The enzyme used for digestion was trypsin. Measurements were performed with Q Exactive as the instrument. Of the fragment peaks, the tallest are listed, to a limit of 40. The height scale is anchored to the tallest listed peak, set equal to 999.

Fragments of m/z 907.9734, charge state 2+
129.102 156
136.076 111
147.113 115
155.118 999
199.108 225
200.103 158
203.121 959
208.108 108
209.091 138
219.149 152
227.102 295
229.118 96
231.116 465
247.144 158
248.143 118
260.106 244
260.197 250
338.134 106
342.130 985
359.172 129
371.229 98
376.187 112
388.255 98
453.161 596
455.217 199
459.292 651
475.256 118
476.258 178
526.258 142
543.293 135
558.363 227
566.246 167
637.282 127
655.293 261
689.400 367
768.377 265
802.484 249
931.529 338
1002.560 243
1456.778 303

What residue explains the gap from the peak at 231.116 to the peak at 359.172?
Difference 128.056, in line with glutamine (Q) (residue mass 128.059).

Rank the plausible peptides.
VMQPEDLAEIMVAQLK
Confidence in the match: confident, 99%

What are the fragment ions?
147.113 is y1 | 260.197 is y2 | 388.255 is y3 | 459.292 is y4 | 558.363 is y5 | 689.400 is y6 | 802.484 is y7 | 931.529 is y8 | 1002.560 is y9 | 1456.778 is y13 | 231.116 is b2 | 359.172 is b3 | 129.102 is y1-H2O | 371.229 is y3-NH3 | 203.121 is a2 | 199.108 is int PE-CO | 200.103 is int AQ | 209.091 is int PE-H2O | 227.102 is int PE | 229.118 is int DL | 260.106 is int MQ | 342.130 is int PED | 455.217 is int PEDL | 655.293 is int PEDLAE